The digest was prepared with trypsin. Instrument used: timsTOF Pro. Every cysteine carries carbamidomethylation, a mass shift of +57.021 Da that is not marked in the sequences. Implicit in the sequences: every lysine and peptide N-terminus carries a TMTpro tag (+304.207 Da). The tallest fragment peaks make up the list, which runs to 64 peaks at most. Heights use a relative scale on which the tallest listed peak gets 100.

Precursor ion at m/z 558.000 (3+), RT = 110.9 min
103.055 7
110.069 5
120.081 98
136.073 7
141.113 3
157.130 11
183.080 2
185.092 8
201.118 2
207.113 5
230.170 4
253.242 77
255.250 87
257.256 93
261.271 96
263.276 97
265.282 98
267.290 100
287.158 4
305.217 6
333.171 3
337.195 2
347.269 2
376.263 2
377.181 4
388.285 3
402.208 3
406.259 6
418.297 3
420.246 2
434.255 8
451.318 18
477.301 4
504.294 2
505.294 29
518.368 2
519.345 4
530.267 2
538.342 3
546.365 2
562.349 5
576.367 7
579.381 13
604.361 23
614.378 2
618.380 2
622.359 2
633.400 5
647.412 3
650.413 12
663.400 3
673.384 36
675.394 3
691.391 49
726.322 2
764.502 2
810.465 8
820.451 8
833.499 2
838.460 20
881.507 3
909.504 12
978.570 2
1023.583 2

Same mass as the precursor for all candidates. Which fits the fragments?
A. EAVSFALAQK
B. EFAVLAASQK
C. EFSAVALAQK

A, that is, EAVSFALAQK. Number of matched b and y ions: 9 for A, 3 for B and 6 for C.

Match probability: 99%
Peaks accounted for: 451.32 is y1; 579.38 is y2; 650.41 is y3; 434.26 is b1; 505.29 is b2; 604.36 is b3; 691.39 is b4; 838.46 is b5; 909.50 is b6; 562.35 is y2-NH3; 673.38 is b4-H2O; 820.45 is b5-H2O; 406.26 is a1; 477.30 is a2; 576.37 is a3; 663.40 is a4; 810.47 is a5; 881.51 is a6; 120.08 is imm F